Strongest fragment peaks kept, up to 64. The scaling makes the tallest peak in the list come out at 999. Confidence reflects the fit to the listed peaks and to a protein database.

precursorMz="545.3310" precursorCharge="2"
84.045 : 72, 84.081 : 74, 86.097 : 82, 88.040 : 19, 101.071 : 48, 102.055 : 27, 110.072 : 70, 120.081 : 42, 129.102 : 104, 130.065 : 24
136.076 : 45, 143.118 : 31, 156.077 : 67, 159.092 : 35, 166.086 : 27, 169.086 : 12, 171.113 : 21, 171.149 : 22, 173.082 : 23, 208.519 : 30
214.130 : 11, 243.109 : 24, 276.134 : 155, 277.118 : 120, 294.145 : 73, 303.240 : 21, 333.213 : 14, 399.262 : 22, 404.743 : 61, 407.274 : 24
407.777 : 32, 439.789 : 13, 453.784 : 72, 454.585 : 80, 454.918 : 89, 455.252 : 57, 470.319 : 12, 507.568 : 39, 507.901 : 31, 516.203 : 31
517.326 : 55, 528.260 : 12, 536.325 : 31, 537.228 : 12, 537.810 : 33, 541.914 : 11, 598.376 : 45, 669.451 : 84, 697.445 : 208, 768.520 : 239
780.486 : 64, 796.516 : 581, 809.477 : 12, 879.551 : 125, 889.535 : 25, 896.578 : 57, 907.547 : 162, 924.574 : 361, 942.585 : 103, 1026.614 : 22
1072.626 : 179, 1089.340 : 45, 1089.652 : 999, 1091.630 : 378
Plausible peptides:
  GRKKQVVQF [confident]
Modifications: none
Calculated mass: 1088.6455 Da
Error: +1.8 ppm
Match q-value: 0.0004
Protein match: Quinone oxidoreductase-like protein 1 (CRYZL1, O95825)
Location: 341-349
Organism: Homo sapiens
Precursor neutral mass: 1088.647 Da
Annotated peaks:
84.045 : 72 (imm. Q-NH3), 84.081 : 74 (imm. K-NH3), 86.097 : 82 (unassigned), 88.040 : 19 (unassigned), 101.071 : 48 (imm. Q), 102.055 : 27 (unassigned), 110.072 : 70 (unassigned), 120.081 : 42 (imm. F), 129.102 : 104 (unassigned), 130.065 : 24 (unassigned)
136.076 : 45 (unassigned), 143.118 : 31 (unassigned), 156.077 : 67 (unassigned), 159.092 : 35 (unassigned), 166.086 : 27 (y1), 169.086 : 12 (unassigned), 171.113 : 21 (unassigned), 171.149 : 22 (unassigned), 173.082 : 23 (unassigned), 208.519 : 30 (unassigned)
214.130 : 11 (b2), 243.109 : 24 (unassigned), 276.134 : 155 (y2-H2O), 277.118 : 120 (y2-NH3), 294.145 : 73 (y2), 303.240 : 21 (unassigned), 333.213 : 14 (unassigned), 399.262 : 22 (unassigned), 404.743 : 61 (unassigned), 407.274 : 24 (unassigned)
407.777 : 32 (unassigned), 439.789 : 13 (unassigned), 453.784 : 72 (b8-H2O^2), 454.585 : 80 (unassigned), 454.918 : 89 (unassigned), 455.252 : 57 (unassigned), 470.319 : 12 (b4), 507.568 : 39 (unassigned), 507.901 : 31 (unassigned), 516.203 : 31 (unassigned)
517.326 : 55 (unassigned), 528.260 : 12 (unassigned), 536.325 : 31 (parent-H2O^2), 537.228 : 12 (unassigned), 537.810 : 33 (unassigned), 541.914 : 11 (unassigned), 598.376 : 45 (b5), 669.451 : 84 (a6), 697.445 : 208 (b6), 768.520 : 239 (a7)
780.486 : 64 (unassigned), 796.516 : 581 (b7), 809.477 : 12 (unassigned), 879.551 : 125 (unassigned), 889.535 : 25 (unassigned), 896.578 : 57 (a8), 907.547 : 162 (b8-NH3), 924.574 : 361 (b8), 942.585 : 103 (unassigned), 1026.614 : 22 (unassigned)
1072.626 : 179 (unassigned), 1089.340 : 45 (unassigned), 1089.652 : 999 (parent), 1091.630 : 378 (unassigned)

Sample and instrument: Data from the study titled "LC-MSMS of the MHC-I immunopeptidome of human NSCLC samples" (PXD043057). The specimen is from Homo sapiens. Sample details: material: lung tumor tissue; clinical group: non-small cell lung carcinoma; extract: MHC class I immunoprecipitation (W6/32), eluted peptides. Protease digestion: not performed. The instrument was orbitrap.